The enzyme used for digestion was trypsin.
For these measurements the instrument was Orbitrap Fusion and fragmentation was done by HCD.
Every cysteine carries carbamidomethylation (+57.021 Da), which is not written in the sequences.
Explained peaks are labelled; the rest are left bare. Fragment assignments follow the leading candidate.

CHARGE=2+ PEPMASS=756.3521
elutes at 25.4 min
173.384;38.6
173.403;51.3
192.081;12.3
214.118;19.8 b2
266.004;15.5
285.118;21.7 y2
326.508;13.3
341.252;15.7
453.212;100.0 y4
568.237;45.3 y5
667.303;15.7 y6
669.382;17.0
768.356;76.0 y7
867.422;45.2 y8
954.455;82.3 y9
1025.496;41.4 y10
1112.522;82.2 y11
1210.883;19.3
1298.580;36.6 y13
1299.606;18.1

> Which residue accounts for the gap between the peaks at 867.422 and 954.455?
They sit 87.033 apart, and that matches serine (S) (residue mass 87.032).

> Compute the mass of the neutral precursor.
The calculation (m/z − 1.00728) × 2 returns 1510.690 Da.

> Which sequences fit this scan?
VNGESASVTVDPAHE (0.99)